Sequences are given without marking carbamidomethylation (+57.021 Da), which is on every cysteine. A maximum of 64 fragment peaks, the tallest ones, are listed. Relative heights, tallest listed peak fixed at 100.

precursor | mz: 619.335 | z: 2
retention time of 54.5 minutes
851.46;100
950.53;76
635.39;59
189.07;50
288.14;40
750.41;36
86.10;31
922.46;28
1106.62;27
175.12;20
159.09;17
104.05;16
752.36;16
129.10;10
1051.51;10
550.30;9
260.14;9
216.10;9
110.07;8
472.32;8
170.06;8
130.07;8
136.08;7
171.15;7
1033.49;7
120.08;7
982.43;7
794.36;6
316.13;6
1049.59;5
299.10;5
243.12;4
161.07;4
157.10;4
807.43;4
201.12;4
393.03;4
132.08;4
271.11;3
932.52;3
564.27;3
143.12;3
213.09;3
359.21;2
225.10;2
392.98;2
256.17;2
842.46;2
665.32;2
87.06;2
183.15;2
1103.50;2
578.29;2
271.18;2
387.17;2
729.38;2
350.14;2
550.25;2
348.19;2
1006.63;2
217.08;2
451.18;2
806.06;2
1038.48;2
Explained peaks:
* 851.46 = y7
* 950.53 = y8
* 635.39 = y5
* 189.07 = b2
* 288.14 = b3
* 750.41 = y6
* 86.10 = L/I immonium
* 1106.62 = y10
* 175.12 = y1
* 104.05 = M immonium
* 129.10 = int GV-CO
* 260.14 = a3
* 472.32 = y4
* 136.08 = Y immonium
* 1049.59 = y9
* 161.07 = a2
* 157.10 = int GV
* 201.12 = int VT
* 932.52 = y8-H2O
* 256.17 = int GVV
* 271.18 = y2-NH3
* 350.14 = int DYA
* 348.19 = int YAL
* 217.08 = int TD
* 451.18 = int TDYA
Leading candidate: MGVVTDYALIR
Confidence: 0.99
Modified residues: none | Theoretical neutral mass: 1236.6536 Da | Explained intensity: 71% | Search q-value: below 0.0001 | Source protein: Ubiquitin-like modifier-activating enzyme 5 (G4VPP3) | Position in protein: 66-76 | Neutral mass: 1236.655 Da | Stretches of unproven order: A8-I10

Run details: Species: Schistosoma mansoni. The sample: material: esophageal fragment; time: adult, 45 days after mouse infection. Digestion of the proteins employed trypsin.